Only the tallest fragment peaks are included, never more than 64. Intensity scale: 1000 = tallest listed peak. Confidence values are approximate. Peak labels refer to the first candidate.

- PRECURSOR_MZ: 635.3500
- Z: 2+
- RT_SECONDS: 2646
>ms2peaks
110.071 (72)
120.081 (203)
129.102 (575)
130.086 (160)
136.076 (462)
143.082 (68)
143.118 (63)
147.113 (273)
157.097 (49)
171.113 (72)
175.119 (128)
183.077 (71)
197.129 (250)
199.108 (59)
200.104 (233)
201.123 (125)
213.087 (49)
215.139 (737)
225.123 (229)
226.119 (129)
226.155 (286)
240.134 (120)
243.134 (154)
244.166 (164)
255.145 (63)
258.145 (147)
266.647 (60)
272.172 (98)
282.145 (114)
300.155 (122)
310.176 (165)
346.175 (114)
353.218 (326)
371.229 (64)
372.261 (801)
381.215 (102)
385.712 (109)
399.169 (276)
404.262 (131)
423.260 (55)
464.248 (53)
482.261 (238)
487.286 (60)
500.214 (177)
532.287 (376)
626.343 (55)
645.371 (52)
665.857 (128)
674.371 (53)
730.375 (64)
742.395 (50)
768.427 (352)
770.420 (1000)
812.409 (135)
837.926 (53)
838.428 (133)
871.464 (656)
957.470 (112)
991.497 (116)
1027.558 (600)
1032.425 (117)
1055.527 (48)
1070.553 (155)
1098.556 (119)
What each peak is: y1-H2O at 129.102 | y1-NH3 at 130.086 | internal IG-CO at 143.118 | y1 at 147.113 | internal GV at 157.097 | internal IG at 171.113 | internal TP at 199.108 | internal VT at 201.123 | internal DP at 213.087 | a2 at 215.139 | b2-H2O at 225.123 | internal PK at 226.155 | internal GVT-H2O at 240.134 | b2 at 243.134 | internal GVT at 258.145 | b3-H2O at 282.145 | b3 at 300.155 | internal IGVT at 371.229 | y3 at 372.261 | b4-H2O at 381.215 | y6 2+ at 385.712 | internal PWD at 399.169 | b5-H2O at 482.261 | y4 at 487.286 | internal TPWD at 500.214 | p-H2O 2+ at 626.343 | y6 at 770.420 | y7 at 871.464 | y9 at 1027.558
Candidates:
1. EIGVTPWDPKK	high, 98%
Mods: none
Elemental formula: C59H92N14O17
Theoretical neutral mass: 1268.6765 Da
Error: +7.1 ppm
Explained intensity: 60%

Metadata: The sample was prepared from Homo sapiens. Fragmentation was done with HCD.